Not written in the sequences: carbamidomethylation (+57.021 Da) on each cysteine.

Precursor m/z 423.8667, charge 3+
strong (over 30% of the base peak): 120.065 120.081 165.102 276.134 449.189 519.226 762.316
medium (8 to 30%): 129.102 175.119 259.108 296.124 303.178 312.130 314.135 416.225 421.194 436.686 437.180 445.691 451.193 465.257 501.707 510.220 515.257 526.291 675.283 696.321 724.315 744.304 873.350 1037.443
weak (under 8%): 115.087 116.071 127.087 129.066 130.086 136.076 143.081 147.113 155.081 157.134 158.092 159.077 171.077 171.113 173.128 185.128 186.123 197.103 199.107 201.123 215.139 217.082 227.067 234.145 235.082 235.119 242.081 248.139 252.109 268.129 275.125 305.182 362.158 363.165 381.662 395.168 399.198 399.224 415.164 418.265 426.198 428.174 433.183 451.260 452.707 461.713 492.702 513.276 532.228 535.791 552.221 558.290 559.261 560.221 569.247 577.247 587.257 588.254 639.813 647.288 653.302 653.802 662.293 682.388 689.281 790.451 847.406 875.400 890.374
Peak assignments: 120.065 -> y1, 120.081 -> immonium F, 215.139 -> y2-H2O, 248.139 -> a2, 259.108 -> b2-NH3, 276.134 -> b2, 296.124 -> internal PTD-H2O, 312.130 -> internal SSH, 314.135 -> internal PTD, 362.158 -> internal SHH, 363.165 -> b3, 449.189 -> internal SSHH, 451.193 -> internal HPTD, 452.707 -> b8-H2O(2+), 461.713 -> b8(2+), 510.220 -> b9-H2O(2+), 519.226 -> b9(2+), 559.261 -> a5, 569.247 -> b5-H2O, 587.257 -> b5, 696.321 -> a6, 724.315 -> b6, 1037.443 -> b9
Proposed sequence: FQSSHHPTDIT
Probability correct: 99%
Modified residues: none
Formula: C55H80N16O19
Monoisotopic mass: 1268.5786 Da
Precursor mass error: -0.2 ppm
Matched intensity: 47%

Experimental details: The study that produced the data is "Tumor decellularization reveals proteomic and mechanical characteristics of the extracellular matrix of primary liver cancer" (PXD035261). The sample was obtained from Homo sapiens. The digest was prepared with trypsin. Fragmentation: HCD; instrument: Orbitrap Fusion Lumos.